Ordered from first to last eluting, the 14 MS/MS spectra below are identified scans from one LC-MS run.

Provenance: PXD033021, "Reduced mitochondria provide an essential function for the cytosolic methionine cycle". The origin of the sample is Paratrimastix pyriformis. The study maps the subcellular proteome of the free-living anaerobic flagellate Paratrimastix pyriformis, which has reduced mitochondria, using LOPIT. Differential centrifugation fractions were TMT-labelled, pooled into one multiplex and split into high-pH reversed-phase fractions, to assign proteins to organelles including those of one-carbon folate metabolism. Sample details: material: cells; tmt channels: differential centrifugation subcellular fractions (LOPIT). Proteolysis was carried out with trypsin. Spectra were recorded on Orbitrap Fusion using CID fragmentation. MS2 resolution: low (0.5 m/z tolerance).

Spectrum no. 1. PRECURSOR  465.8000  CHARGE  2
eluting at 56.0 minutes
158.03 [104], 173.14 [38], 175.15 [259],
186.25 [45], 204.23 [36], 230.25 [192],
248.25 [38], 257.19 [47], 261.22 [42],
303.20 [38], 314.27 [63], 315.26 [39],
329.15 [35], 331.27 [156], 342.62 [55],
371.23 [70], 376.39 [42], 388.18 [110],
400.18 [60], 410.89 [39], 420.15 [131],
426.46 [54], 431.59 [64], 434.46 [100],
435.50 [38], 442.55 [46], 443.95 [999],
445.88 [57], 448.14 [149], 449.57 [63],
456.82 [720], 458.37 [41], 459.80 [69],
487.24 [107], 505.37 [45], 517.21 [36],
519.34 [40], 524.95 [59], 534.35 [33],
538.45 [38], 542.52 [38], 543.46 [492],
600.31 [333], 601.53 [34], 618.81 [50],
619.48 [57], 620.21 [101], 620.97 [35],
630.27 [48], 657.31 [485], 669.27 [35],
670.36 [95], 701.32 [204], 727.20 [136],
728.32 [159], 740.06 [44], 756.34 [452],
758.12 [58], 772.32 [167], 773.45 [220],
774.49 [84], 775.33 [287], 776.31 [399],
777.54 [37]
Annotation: y1-NH3+ = 158.03; y1+ = 175.15; y2-NH3+ = 257.19; a1+ = 303.20; y3+ or b1+ = 331.27; y4-NH3+ = 371.23; y4+ = 388.18; b2+ = 443.95; precursor-H2O++ = 456.82; y5+ = 487.24; b3+ = 543.46; y6+ = 600.31; b5+ = 657.31; b6+ = 756.34
What it could be:
- (+229.16)-TLVGGVR	99%

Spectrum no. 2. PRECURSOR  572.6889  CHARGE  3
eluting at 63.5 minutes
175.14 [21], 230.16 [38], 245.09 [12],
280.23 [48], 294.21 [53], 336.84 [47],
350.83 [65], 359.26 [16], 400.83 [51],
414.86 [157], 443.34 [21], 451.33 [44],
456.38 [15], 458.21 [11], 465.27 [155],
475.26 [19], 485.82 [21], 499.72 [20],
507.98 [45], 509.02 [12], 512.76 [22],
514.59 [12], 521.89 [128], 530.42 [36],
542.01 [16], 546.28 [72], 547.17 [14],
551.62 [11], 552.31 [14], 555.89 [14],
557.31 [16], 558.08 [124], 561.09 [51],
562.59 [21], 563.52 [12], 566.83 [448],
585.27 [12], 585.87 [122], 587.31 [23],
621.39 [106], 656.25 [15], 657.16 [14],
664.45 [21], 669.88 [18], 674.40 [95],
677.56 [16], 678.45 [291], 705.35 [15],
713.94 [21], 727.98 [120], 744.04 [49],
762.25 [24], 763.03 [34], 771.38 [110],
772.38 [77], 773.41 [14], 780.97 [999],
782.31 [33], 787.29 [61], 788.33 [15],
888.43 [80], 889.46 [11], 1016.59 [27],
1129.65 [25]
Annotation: y1+ = 175.14; b1++ = 294.21; b2++ = 350.83; b3++ = 414.86; b4++ = 465.27; y9-H2O++ = 499.72; b5++ = 521.89; y5+ = 546.28; y5+ iso1 = 547.17; precursor-H2O+++ = 566.83; b6++ = 585.87; b1+ = 587.31; b7++ = 621.39; y6+ = 674.40; b8++ = 678.45; b9++ = 727.98; b10++ = 771.38; y7+ = 787.29; y7+ iso1 = 788.33; y8+ = 888.43; y8+ iso1 = 889.46; y9+ = 1016.59; y10+ = 1129.65
What it could be:
- (+229.16)-K(+229.16)LQTLQANVSR	99%

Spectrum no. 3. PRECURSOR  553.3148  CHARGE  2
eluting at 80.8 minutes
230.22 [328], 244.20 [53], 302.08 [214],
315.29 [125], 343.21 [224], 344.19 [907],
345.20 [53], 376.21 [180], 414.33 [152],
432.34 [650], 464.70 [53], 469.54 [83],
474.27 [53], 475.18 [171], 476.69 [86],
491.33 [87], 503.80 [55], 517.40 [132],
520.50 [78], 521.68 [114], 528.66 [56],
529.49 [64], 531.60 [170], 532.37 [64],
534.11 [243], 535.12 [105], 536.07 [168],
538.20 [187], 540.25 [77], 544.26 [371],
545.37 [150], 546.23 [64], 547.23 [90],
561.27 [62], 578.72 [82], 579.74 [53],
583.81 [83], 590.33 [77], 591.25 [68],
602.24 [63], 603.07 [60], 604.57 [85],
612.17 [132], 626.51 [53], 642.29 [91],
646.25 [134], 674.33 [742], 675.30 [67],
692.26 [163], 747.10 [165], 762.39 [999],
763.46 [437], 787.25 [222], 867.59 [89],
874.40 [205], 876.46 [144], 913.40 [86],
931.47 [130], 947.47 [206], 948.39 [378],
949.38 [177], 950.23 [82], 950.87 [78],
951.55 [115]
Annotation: y3-NH3+ = 302.08; a1+ = 315.29; b1+ = 343.21; b2+ = 414.33; y4+ = 432.34; a3+ = 517.40; precursor-H2O++ = 544.26; y5+ = 561.27; b4+ = 674.33; y6+ = 692.26; b5+ = 787.25; b6+ = 874.40; b7-H2O+ = 913.40; b7+ = 931.47
What it could be:
- (+229.16)-LAMELSGR	99%

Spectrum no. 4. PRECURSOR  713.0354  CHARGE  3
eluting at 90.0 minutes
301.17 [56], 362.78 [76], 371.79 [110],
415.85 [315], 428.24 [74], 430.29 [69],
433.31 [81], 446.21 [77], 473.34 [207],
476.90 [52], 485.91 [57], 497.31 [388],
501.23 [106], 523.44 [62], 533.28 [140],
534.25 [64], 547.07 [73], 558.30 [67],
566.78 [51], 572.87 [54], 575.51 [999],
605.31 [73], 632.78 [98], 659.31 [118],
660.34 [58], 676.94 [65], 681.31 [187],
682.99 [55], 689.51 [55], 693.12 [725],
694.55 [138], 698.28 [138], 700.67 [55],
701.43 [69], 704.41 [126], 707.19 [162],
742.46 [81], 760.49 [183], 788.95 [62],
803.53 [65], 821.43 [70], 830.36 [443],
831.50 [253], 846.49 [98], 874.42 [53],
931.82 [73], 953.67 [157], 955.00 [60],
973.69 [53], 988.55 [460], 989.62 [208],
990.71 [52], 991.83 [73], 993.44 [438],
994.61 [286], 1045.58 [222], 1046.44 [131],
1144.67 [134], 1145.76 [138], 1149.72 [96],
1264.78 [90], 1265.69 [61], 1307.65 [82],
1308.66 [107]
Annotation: y7++ = 415.85; y4-H2O+ = 428.24; b2+ = 430.29; y4+ = 446.21; a3+ = 473.34; y8++ = 497.31; b3+ = 501.23; b9++ = 523.44; y5+ = 533.28; y5+ iso1 = 534.25; b4+ = 558.30; b10++ = 572.87; y10++ = 575.51; y11++ = 632.78; b5+ = 659.31; b5+ iso1 = 660.34; y12++ = 689.51; precursor-H2O+++ = 707.19; b6-H2O+ = 742.46; b6+ = 760.49; y7+ = 830.36; y7+ iso1 = 831.50; b14++ = 846.49; b8+ = 988.55; b8+ iso1 = 989.62; y8+ = 993.44; y8+ iso1 = 994.61; b9+ = 1045.58; b9+ iso1 = 1046.44; b10+ = 1144.67; b11+ = 1307.65
What it could be:
- (+229.16)-SLAGTTLDGVYHC(+57.02)SGLTR	99%

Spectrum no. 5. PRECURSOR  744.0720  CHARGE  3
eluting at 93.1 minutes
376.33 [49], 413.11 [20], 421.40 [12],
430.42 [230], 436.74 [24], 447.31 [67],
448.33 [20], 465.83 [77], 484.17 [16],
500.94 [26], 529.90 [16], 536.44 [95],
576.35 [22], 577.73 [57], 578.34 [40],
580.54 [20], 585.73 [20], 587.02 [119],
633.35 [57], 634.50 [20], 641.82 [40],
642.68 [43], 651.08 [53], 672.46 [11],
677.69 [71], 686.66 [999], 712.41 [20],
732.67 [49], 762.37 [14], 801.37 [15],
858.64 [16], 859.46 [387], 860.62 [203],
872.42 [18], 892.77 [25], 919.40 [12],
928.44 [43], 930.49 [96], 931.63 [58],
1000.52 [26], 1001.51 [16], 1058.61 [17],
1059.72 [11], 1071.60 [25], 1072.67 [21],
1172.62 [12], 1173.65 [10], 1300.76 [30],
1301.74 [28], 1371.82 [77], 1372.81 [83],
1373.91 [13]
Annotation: y1+ = 376.33; y6++ = 430.42; y2+ = 447.31; y2+ iso1 = 448.33; y7++ = 465.83; b8++ = 536.44; y3+ = 576.35; b9-H2O++ = 577.73; b9++ = 587.02; y4+ = 633.35; y4+ iso1 = 634.50; b10-H2O++ = 641.82; b10++ = 651.08; b11++ = 686.66; y6+ = 859.46; y6+ iso1 = 860.62; y7+ = 930.49; y7+ iso1 = 931.63; b7+ = 1000.52; b7+ iso1 = 1001.51; y8+ = 1058.61; y8+ iso1 = 1059.72; b8+ = 1071.60; b8+ iso1 = 1072.67; b9+ = 1172.62; b9+ iso1 = 1173.65; b10+ = 1300.76; b10+ iso1 = 1301.74; b11+ = 1371.82; b11+ iso1 = 1372.81
What it could be:
- (+229.16)-TLLDEAQATQAPEGEAK(+229.16)	99%

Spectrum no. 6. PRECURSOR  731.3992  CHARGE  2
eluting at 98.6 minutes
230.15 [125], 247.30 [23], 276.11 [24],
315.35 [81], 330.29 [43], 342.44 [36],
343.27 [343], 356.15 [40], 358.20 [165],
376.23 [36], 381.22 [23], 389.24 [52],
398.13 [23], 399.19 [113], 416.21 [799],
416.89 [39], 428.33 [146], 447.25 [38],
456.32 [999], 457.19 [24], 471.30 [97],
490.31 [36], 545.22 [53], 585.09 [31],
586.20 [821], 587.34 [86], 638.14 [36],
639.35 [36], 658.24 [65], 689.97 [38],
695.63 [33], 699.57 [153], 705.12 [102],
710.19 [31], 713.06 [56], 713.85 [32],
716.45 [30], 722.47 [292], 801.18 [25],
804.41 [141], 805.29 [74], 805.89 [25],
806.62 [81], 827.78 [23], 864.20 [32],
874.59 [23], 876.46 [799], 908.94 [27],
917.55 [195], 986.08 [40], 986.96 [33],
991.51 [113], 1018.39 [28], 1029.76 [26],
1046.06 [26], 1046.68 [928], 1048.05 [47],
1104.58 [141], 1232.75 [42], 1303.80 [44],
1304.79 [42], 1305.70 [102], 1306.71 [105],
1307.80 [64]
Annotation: a1+ = 330.29; b1+ = 358.20; y4-H2O+ = 398.13; y4-NH3+ = 399.19; y4+ = 416.21; b2+ = 471.30; y5+ = 545.22; b3+ = 586.20; b3+ iso1 = 587.34; y6+ = 658.24; b4-NH3+ = 716.45; precursor-H2O++ = 722.47; b5+ = 804.41; b5+ iso1 = 805.29; y8+ = 876.46; b6+ = 917.55; y9+ = 991.51; b7+ = 1046.68; y10+ = 1104.58
What it could be:
- (+229.16)-QLDFAIEPGSR	99%

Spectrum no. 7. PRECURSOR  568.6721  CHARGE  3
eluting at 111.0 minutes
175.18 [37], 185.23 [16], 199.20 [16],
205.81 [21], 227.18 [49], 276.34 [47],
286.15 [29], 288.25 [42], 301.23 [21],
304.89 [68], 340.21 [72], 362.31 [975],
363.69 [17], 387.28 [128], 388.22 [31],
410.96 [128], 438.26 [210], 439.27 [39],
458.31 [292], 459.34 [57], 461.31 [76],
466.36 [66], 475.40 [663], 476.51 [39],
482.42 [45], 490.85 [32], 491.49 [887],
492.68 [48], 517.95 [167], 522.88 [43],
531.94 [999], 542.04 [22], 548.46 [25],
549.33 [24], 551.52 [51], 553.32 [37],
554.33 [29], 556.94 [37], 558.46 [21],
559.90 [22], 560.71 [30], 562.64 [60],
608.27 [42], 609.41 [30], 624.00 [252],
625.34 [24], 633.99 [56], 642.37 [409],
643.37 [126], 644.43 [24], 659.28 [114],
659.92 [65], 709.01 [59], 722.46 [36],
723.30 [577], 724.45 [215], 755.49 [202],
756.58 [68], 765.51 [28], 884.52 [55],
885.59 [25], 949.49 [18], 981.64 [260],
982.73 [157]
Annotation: y1+ = 175.18; y5++ = 286.15; y2+ = 288.25; b1+ = 301.23; b5++ = 362.31; y3+ = 387.28; y3+ iso1 = 388.22; b6++ = 410.96; b2+ = 438.26; b2+ iso1 = 439.27; y4+ = 458.31; y4+ iso1 = 459.34; b7++ = 475.40; y9++ = 491.49; b8++ = 531.94; b4+ = 608.27; b10++ = 624.00; y12++ = 633.99; y6+ = 642.37; y6+ iso1 = 643.37; b11++ = 659.28; b12++ = 709.01; b5+ = 723.30; b5+ iso1 = 724.45; y7+ = 755.49; y7+ iso1 = 756.58; b13++ = 765.51; y8+ = 884.52; y8+ iso1 = 885.59; b7+ = 949.49; y9+ = 981.64; y9+ iso1 = 982.73
What it could be:
- (+229.16)-AHLGDPELALAVLR	99%

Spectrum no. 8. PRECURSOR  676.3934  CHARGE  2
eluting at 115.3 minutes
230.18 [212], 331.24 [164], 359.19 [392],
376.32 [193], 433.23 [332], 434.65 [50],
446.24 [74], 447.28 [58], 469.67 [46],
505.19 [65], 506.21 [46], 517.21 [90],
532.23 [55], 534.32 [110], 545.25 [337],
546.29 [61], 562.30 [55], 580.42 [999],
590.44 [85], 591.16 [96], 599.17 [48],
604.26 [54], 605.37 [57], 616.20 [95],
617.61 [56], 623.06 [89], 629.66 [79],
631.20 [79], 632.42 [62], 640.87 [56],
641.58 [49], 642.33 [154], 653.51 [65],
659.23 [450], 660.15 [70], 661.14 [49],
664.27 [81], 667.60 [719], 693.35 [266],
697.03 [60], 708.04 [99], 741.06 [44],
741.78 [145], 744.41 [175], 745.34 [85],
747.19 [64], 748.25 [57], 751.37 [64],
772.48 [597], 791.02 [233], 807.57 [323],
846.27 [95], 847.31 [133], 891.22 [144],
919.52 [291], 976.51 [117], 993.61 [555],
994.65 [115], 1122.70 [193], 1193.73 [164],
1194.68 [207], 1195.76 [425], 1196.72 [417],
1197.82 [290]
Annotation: a1+ = 331.24; b1+ = 359.19; y1+ = 376.32; y2+ = 433.23; a2+ = 517.21; b2+ = 545.25; b2+ iso1 = 546.29; y3-H2O+ = 562.30; y3+ = 580.42; b3-NH3+ = 642.33; b3+ = 659.23; b3+ iso1 = 660.15; precursor-H2O++ = 667.60; y4+ = 693.35; a4+ = 744.41; b4+ = 772.48; y5+ = 807.57; b5+ = 919.52; b6+ = 976.51; y6+ = 993.61; y6+ iso1 = 994.65
What it could be:
- (+229.16)-EWNIFGK(+229.16)	99%

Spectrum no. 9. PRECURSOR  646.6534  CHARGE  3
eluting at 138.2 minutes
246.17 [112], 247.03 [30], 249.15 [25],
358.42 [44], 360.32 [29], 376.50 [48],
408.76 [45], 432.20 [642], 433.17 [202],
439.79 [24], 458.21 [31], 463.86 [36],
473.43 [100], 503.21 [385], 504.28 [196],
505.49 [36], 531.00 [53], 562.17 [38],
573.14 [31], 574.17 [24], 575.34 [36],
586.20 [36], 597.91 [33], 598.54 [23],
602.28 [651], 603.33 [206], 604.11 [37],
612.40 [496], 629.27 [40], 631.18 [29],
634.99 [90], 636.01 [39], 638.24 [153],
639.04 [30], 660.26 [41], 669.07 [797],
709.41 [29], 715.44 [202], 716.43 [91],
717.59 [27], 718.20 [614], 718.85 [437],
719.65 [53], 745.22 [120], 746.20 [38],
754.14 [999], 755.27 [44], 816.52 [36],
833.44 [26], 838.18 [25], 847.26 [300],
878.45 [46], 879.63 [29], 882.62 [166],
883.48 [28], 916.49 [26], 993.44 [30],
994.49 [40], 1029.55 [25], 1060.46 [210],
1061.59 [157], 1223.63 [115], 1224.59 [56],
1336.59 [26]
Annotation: y2+ = 246.17; y3+ = 432.20; y3+ iso1 = 433.17; y7++ = 439.79; b2+ = 458.21; b7++ = 473.43; y4+ = 503.21; b3+ = 573.14; y5+ = 602.28; y5+ iso1 = 603.33; b9++ = 612.40; b10++ = 669.07; b11-H2O++ = 709.41; y6+ = 715.44; y6+ iso1 = 716.43; b11++ = 718.20; b5+ or b12-H2O++ = 745.22; b12++ = 754.14; b6+ = 816.52; b13++ = 847.26; y7+ = 878.45; y7+ iso1 = 879.63; b14++ = 882.62; y8+ = 993.44; b8+ = 1060.46; b8+ iso1 = 1061.59; b9+ = 1223.63; b9+ iso1 = 1224.59; b10+ = 1336.59
What it could be:
- (+229.16)-DLDGDAEDYIVAWAR	99%

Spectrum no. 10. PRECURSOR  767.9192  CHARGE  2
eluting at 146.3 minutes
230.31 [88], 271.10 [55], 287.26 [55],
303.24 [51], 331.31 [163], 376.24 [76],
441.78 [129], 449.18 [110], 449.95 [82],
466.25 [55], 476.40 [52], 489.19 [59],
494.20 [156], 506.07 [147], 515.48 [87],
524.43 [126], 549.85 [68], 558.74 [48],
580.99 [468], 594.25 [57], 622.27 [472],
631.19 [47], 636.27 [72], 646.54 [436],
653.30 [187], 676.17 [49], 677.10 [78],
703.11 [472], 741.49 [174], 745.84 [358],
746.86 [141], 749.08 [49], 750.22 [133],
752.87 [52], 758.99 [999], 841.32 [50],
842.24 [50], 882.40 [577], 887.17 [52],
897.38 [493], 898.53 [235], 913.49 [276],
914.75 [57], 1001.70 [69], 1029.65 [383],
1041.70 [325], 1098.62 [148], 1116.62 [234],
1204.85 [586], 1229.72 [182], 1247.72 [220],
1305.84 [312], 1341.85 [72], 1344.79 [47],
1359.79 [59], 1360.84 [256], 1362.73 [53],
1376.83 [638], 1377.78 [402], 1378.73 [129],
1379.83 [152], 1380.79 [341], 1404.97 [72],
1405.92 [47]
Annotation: y2-NH3+ = 271.10; a1+ = 303.24; b1+ = 331.31; a2+ = 466.25; b2-H2O+ = 476.40; y4-NH3+ = 489.19; b2+ = 494.20; y4+ = 506.07; b3+ = 622.27; y5-NH3+ = 636.27; y5+ = 653.30; a4+ = 741.49; precursor-H2O++ = 758.99; b5+ = 882.40; y7+ = 913.49; a6+ = 1001.70; b6+ = 1029.65; y8+ = 1041.70; b7-H2O+ = 1098.62; b7+ = 1116.62; y9+ = 1204.85; b8-H2O+ = 1229.72; b8+ = 1247.72; b9+ = 1360.84
What it could be:
- (+229.16)-TYQFLFSMLR	99%

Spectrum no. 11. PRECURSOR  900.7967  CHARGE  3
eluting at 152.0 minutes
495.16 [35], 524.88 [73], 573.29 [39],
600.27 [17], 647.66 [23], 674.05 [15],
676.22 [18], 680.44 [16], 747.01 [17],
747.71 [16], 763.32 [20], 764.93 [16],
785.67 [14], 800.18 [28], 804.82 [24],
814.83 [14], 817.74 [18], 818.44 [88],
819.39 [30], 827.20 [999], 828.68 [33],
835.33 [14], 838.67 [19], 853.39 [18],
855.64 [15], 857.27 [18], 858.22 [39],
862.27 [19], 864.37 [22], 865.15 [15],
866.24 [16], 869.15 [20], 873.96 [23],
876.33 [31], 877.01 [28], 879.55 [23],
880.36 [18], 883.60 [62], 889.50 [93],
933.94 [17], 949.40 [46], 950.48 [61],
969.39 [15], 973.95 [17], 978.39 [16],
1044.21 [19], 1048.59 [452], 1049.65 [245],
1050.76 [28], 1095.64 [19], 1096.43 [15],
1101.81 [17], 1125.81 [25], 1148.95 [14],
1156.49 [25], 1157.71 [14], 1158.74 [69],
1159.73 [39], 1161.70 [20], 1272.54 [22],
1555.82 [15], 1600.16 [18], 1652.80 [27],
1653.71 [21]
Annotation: y14++ = 827.20; y15++ = 876.33; b7+ = 949.40; b8+ = 1048.59; b8+ iso1 = 1049.65; y10+ = 1158.74; y10+ iso1 = 1159.73; y11+ = 1272.54; y14+ = 1652.80; y14+ iso1 = 1653.71
What it could be:
- (+229.16)-GISLYADVPPWNGPELDELTER	90%

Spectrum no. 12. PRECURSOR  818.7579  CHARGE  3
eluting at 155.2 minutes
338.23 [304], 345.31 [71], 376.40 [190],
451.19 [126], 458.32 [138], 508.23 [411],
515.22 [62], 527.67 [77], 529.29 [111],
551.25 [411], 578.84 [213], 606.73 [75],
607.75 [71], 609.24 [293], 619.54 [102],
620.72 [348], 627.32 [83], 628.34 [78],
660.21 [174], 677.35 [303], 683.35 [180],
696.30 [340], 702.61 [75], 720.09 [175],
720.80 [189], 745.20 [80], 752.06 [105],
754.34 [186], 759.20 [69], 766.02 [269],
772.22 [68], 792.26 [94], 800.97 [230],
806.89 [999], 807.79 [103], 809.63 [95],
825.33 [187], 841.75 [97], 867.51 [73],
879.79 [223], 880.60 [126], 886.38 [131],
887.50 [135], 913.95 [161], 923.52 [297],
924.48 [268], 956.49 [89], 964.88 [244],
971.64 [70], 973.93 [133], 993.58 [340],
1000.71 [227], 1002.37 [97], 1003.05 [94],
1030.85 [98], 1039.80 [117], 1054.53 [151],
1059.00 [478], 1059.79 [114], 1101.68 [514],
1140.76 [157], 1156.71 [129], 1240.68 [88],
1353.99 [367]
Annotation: y1+ = 376.40; y7++ = 551.25; b8++ = 620.72; b9++ = 677.35; y3+ = 683.35; y4+ = 754.34; y15++ = 1039.80; b7+ = 1054.53; y7+ = 1101.68; b8+ = 1240.68; b9+ = 1353.99
What it could be:
- (+229.16)-FLADSQYWLPSYAC(+57.02)FK(+229.16)	90%

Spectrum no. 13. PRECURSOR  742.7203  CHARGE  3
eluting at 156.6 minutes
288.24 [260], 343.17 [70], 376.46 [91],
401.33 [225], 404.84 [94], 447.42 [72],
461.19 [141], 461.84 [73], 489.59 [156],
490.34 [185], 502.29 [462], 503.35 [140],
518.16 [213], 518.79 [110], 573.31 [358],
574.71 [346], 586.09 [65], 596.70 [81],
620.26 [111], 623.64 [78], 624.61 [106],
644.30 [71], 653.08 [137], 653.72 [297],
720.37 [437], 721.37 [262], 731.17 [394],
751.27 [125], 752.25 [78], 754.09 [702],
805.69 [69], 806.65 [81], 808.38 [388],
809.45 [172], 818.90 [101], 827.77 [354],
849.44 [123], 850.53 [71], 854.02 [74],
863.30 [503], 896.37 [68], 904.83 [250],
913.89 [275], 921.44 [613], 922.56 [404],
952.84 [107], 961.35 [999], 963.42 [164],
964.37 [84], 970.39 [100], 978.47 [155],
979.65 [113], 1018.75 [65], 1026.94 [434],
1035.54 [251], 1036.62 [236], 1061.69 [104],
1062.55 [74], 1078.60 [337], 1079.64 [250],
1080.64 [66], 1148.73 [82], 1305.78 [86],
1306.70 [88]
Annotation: y2+ = 288.24; y3+ = 401.33; b5++ = 404.84; b6++ = 461.19; y4+ = 502.29; y4+ iso1 = 503.35; y5+ = 573.31; b9++ = 574.71; y10++ = 596.70; b3+ = 620.26; y12-H2O++ = 644.30; y12++ = 653.72; y6+ = 720.37; y6+ iso1 = 721.37; b4+ = 751.27; b4+ iso1 = 752.25; b12++ = 754.09; b5+ = 808.38; b5+ iso1 = 809.45; b13++ = 827.77; y7+ = 849.44; y7+ iso1 = 850.53; b14-H2O++ = 854.02; b14++ = 863.30; b15++ = 913.89; b6+ = 921.44; b6+ iso1 = 922.56; y8+ = 963.42; y8+ iso1 = 964.37; b16++ = 970.39; b7+ = 978.47; b7+ iso1 = 979.65; b17++ = 1026.94; b8+ = 1035.54; y9+ = 1078.60; y9+ iso1 = 1079.64; b9+ = 1148.73; y12+ = 1305.78; y12+ iso1 = 1306.70
What it could be:
- (+229.16)-FENMGIGGLDNEFATILR	99%

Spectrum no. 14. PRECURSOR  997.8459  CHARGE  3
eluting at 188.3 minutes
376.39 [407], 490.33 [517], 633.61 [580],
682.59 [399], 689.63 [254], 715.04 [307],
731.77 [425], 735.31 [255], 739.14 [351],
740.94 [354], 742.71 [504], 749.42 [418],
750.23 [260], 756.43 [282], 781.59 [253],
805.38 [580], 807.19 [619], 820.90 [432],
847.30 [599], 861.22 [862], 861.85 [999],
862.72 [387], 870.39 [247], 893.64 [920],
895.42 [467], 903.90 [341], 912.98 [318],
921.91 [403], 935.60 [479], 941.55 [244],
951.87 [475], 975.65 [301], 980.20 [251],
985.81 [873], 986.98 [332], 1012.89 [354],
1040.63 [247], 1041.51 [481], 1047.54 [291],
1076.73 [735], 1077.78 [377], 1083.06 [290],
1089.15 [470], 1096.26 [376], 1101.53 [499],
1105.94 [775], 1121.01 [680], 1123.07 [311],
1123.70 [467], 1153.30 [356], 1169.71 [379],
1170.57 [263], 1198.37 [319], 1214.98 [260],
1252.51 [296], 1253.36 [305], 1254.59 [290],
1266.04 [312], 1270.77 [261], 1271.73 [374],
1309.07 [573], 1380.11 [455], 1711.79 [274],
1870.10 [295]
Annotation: y1+ = 376.39; y2+ = 490.33; b4+ = 633.61; b11++ = 740.94; y4+ = 749.42; y4+ iso1 = 750.23; y10++ = 756.43; b12++ = 805.38; y11++ = 807.19; b13++ = 861.85; b6+ = 893.64; b7+ = 1040.63; y7+ = 1123.70; b8+ = 1169.71; b8+ iso1 = 1170.57; y8+ = 1270.77; b20++ = 1309.07
What it could be:
- (+229.16)-GFAQFIM(+15.99)EPITQIFDC(+57.02)VMQNK(+229.16)	99%